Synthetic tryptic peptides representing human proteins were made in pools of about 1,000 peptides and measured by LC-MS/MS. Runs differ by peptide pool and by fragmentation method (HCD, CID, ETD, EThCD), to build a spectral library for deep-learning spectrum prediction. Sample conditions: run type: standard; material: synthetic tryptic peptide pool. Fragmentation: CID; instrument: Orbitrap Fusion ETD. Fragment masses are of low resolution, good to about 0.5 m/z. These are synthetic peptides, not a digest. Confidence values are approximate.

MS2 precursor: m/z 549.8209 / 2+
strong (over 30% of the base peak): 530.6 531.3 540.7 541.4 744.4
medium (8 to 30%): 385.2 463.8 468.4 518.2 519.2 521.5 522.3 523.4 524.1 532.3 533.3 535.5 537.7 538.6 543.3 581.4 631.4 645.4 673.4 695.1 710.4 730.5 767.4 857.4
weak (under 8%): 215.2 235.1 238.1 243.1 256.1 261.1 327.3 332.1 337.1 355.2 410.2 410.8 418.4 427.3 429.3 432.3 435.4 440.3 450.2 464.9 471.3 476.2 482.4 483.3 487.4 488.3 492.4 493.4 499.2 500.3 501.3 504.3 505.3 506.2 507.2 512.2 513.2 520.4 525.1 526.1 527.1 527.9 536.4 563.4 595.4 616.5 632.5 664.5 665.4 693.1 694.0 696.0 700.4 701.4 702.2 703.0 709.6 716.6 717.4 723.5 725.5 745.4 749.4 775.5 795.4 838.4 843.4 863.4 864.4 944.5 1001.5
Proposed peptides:
1) PGTVLLWANK [near certain, 99%]
Formula: C52H83N13O13
Precursor mass error: +3.6 ppm
Assigned peaks:
261.1 → y2
332.1 → y3
518.2 → y4
631.4 → y5
744.4 → y6
843.4 → y7
944.5 → y8
1001.5 → y9
256.1 → b3
355.2 → b4
468.4 → b5
581.4 → b6
767.4 → b7
838.4 → b8
243.1 → y2-H2O
463.8 → y8-H2O(2+)
238.1 → b3-H2O
337.1 → b4-H2O
450.2 → b5-H2O
563.4 → b6-H2O
749.4 → b7-H2O
540.7 → parent-H2O(2+)
519.2 → y4+i
632.5 → y5+i
745.4 → y6+i